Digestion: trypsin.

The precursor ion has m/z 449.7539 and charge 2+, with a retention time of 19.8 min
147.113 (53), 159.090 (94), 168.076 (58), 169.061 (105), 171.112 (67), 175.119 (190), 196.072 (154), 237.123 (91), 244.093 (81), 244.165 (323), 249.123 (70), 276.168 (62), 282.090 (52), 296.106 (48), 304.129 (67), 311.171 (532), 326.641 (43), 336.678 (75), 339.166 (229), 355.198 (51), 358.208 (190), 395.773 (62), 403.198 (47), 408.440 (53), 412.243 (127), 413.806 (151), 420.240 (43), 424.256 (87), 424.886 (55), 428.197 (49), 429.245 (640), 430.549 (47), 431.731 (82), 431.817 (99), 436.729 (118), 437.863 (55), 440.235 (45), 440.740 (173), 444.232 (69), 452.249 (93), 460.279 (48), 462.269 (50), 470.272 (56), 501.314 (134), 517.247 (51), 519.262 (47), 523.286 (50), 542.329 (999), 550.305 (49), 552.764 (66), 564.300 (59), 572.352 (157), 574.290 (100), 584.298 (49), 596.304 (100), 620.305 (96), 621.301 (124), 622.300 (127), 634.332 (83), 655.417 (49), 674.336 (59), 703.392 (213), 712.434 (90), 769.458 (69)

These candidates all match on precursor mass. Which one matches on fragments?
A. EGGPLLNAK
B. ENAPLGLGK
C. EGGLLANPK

EGGLLANPK, listed as C. The number of matched b and y ions is 5 for A, 5 for B and 9 for C.

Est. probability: 99%
Ion assignments:
  147.113 y1
  169.061 b2-H2O
  171.112 int GL
  244.093 b3
  244.165 y2
  339.166 b4-H2O
  358.208 y3
  429.245 y4
  452.249 b5-H2O
  523.286 b6-H2O
  542.329 y5
  655.417 y6
  712.434 y7
  769.458 y8